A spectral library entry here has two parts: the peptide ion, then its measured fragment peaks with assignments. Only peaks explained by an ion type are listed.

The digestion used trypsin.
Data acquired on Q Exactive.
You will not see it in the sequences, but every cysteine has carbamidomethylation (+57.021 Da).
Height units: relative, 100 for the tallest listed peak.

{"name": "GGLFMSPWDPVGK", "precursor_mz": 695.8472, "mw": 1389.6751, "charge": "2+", "Mz": [400.26,120.08,798.42,204.13,399.17,228.14,885.45,515.28,486.20,129.10,251.12,200.14,169.13,186.12,197.13,382.25,303.21,147.11,233.17,347.21,701.36,284.14,157.10,185.09,254.15,256.14,279.12,130.09,595.29,213.09,867.44,399.71,375.20,261.16,312.16,219.08,366.15,115.05,1163.57,369.18,496.22,187.11,371.17,171.11,357.19,167.08,302.11,498.26], "intensity": [100,75,38,38,36,36,28,18,16,15,13,12,11,7,7,7,6,6,6,6,5,5,5,5,4,4,4,3,3,3,2,2,2,2,2,2,2,2,2,2,1,1,1,1,1,1,1,1], "ann": ["y4","imm F","y7","y2","int PWD","b3","y8","y5","int SPWD","y1-H2O","int FM-CO","a3","int PV-CO","y2-H2O","int PV","y4-H2O","y3","y1","int LF-CO","a4","y6","int PW","int VG","int SP","int PVG","int PW-CO","int FM","y1-NH3","int PWDPV","int DP","y8-H2O","y7(2+)","b4","int LF","int DPV","int MS","int FMS","b2","y10","int DPVG","int PWDP","y2-NH3","int SPW","int GL","b4-H2O","int SP-H2O","int WD","y5-NH3"]}
Estimated probability: 0.99

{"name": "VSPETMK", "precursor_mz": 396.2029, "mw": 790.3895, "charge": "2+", "Mz": [147.11,129.10,130.09,159.11,605.30,328.15,508.25,303.15,379.20,692.33,266.15,104.05,413.21,278.15,490.23,294.14,284.16,102.06,310.14,361.19], "intensity": [100,92,74,30,28,28,23,19,18,14,10,9,8,8,6,6,6,5,5,2], "ann": ["y1","y1-H2O","y1-NH3","a2","y5","int PET","y4","y5(2+)","y3","y6","b3-H2O","imm M","b4","y2","y4-H2O","y5-H2O(2+)","b3","imm E","int PET-H2O","y3-H2O"]}
Estimated probability: 0.99

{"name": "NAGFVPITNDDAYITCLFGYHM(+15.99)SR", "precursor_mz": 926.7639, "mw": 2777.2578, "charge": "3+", "Mz": [186.09,136.08,243.11,120.08,183.15,390.18,211.14,362.18,158.09,169.06,1287.56,702.33,110.07,1500.70,1122.51,1499.70,312.19,766.33,849.41,175.12,216.10,205.10,546.25,215.14,262.15,541.26,416.14,489.25,709.31,913.40,230.08,226.08,276.14,129.07,528.23,265.12,446.15,225.10], "intensity": [100,73,68,46,43,24,23,23,16,15,14,14,10,10,8,8,7,7,6,6,5,5,5,5,5,4,4,4,4,4,4,3,3,3,3,3,3,3], "ann": ["b2","imm Y","b3","imm F","int PI-CO","b4","int PI","a4","a2","b2-NH3","y10","y6-CH4SO","imm H","y12-CH4SO 13C","y9-CH4SO","y12-CH4SO","int PIT","y6","y7-CH4SO","y1","int TN","y3(2+)","y4","int IT","y2","int PITND","int NDDA","b5","y5","y7","int ND","b3-NH3","int AGF","int AG","y4-H2O","y4-NH3(2+)","int TNDD","b3-H2O"]}
Estimated probability: 0.99

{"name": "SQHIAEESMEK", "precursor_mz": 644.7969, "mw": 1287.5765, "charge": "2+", "Mz": [110.07,353.16,129.10,823.35,223.16,147.11,335.15,258.15,130.09,936.42,251.15,494.23,104.05,276.16,216.10,407.20,102.05,466.24,1073.48,336.13,752.32,201.09,605.26,623.28,185.13,199.07,348.12,219.08], "intensity": [100,50,42,34,31,26,24,24,20,15,14,11,11,11,10,10,9,7,7,7,6,5,5,4,3,3,3,3], "ann": ["imm H","b3","y1-H2O","y7","int HI-CO","y1","b3-H2O","y2-H2O","y1-NH3","y8","int HI","y4","imm M","y2","b2","y3","imm E","b4","y9","b3-NH3","y6","int AE","y5-H2O","y5","int IA","b2-NH3","int ESM","int SM"]}
Estimated probability: 0.99

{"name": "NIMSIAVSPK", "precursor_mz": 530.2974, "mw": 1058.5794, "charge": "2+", "Mz": [200.14,244.17,331.20,129.10,832.46,147.11,228.13,701.42,130.09,501.30,403.20,314.15,332.16,258.14,430.27,226.16,240.13,371.23,614.38,342.15], "intensity": [100,30,28,21,20,16,15,11,10,9,8,7,5,4,4,4,2,2,2,2], "ann": ["a2","y2","y3","y1-H2O","y8","y1","b2","y7","y1-NH3","y5","int MSIA","int IMS-H2O","int IMS","int AVS","y4","y2-H2O","int AVS-H2O","int SIAV","y6","b3-NH3"]}
Estimated probability: 0.99